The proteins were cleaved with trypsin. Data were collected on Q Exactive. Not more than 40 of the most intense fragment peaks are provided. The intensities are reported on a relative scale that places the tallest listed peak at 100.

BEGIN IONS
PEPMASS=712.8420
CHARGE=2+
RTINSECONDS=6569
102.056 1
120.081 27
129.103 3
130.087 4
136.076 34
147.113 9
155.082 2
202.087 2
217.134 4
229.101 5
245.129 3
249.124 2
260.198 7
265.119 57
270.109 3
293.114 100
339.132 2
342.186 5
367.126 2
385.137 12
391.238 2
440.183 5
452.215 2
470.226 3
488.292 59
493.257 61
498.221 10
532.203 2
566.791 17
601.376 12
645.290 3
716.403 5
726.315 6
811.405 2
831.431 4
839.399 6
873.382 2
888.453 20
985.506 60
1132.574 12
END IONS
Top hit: YEFPGDDIPMIK (confident, 99%)
Modifications: none | Chemical formula: C66H97N13O20S | Backbone bonds with an ion: 10 of 11 | Precursor neutral mass: 1423.669 Da
Annotated peaks: y1 at 147.11, y2 at 260.20, y3 at 391.24, y4 at 488.29, y5 at 601.38, y6 at 716.40, y7 at 831.43, y8 at 888.45, y9 at 985.51, y9^2 at 493.26, y10 at 1132.57, y10^2 at 566.79, b2 at 293.11, b3 at 440.18, y1-H2O at 129.10, y1-NH3 at 130.09, a2 at 265.12, internal PG at 155.08, internal FP-CO at 217.13, internal PM at 229.10, internal FP at 245.13, internal PGD at 270.11, internal IPM at 342.19, internal PGDD at 385.14, internal PGDDI at 498.22, imm. E at 102.06, imm. F at 120.08, imm. Y at 136.08